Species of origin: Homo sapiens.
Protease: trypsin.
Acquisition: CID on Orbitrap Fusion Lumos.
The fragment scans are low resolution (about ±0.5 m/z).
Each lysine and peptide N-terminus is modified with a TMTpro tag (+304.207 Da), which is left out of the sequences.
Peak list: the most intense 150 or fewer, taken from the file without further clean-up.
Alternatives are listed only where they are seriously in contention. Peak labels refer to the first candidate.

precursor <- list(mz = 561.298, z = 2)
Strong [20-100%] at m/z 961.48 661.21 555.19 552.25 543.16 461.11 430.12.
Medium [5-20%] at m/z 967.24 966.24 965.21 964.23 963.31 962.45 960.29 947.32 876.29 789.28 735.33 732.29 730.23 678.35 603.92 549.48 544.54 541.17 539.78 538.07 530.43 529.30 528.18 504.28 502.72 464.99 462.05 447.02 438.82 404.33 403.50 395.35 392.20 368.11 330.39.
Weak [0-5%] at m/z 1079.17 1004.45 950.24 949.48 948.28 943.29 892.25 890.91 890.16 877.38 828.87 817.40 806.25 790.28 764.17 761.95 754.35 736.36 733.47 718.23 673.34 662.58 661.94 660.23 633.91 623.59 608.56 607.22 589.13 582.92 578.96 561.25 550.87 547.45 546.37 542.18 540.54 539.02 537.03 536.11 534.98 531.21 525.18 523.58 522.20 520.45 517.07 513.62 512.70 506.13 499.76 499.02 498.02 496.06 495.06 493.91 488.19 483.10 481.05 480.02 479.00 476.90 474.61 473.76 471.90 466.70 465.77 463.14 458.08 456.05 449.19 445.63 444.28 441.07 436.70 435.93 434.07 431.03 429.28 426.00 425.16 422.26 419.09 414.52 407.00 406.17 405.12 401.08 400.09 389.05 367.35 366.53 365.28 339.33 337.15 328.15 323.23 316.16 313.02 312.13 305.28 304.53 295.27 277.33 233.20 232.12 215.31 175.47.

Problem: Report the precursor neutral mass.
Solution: 1120.581 Da; that is (m/z − 1.00728) times 2.

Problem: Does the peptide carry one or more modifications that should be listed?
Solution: No, none to report.

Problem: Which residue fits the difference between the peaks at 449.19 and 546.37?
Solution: The match is proline (P): gap 97.18, residue mass 97.05.

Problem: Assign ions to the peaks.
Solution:
461.11 y5
673.34 y7 +PD
730.23 y8 +G
392.20 b1 +S
449.19 b2 +G
546.37 b3 +P
661.21 b4 +D
789.28 b6 +GA
947.32 b8 +TG
528.18 b3-H2O
552.25 parent-H2O 2+
462.05 y5 13C
547.45 b3 13C
790.28 b6 13C
948.28 b8 13C

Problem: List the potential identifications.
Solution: SGPDGATGR (confidence 0.99)

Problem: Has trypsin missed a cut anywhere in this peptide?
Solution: Missed sites: 0.

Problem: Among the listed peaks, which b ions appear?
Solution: b1, b2, b3, b4, b6 and b8.

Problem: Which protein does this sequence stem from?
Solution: Ras-related protein Rab-27A (RAB27A, P51159), residues 56 to 64.

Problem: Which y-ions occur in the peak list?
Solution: y5, y7 and y8.